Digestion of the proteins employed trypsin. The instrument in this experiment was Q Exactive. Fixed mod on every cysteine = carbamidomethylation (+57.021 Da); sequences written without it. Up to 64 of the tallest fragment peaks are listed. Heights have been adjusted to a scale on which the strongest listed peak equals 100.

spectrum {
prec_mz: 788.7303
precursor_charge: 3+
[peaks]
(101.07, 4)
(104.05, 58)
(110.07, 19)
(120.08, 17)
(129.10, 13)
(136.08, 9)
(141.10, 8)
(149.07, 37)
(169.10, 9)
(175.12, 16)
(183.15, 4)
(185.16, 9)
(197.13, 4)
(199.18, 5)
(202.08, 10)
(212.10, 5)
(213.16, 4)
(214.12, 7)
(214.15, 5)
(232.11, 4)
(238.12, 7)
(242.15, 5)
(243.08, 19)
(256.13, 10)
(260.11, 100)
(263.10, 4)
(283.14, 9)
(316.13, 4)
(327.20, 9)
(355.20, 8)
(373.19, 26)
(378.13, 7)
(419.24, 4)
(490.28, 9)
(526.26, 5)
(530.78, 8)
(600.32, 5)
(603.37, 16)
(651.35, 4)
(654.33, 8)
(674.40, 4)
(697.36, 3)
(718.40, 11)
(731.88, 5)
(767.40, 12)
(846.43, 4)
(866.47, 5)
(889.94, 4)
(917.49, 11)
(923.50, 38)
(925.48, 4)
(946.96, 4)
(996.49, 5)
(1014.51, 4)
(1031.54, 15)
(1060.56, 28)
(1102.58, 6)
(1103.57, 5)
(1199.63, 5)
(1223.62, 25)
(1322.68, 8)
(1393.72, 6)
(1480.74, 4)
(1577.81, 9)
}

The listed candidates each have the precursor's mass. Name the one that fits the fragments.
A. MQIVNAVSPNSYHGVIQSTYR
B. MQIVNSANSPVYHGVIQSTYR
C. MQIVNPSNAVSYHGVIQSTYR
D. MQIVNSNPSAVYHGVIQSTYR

D, which is MQIVNSNPSAVYHGVIQSTYR. The number of matched b and y ions is 14 for A, 16 for B, 15 for C and 20 for D.

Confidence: firm, 99%
Peak annotations: 175.12 y1; 526.26 y4; 654.33 y5; 767.40 y6; 866.47 y7; 923.50 y8; 1060.56 y9; 530.78 y9^2; 1223.62 y10; 1322.68 y11; 1393.72 y12; 697.36 y12^2; 1480.74 y13; 1577.81 y14; 846.43 y15^2; 889.94 y16^2; 946.96 y17^2; 996.49 y18^2; 260.11 b2; 373.19 b3; 731.88 y13-H2O^2; 243.08 b2-NH3; 232.11 a2; 185.16 internal IV-CO; 202.08 internal NS; 212.10 internal NP; 213.16 internal IV; 214.12 internal VN; 214.15 internal QI-CO; 238.12 internal PSA-H2O; 242.15 internal QI; 256.13 internal PSA; 316.13 internal NSN; 327.20 internal IVN; 355.20 internal PSAV; 101.07 Imm-Q; 104.05 Imm-M; 110.07 Imm-H; 136.08 Imm-Y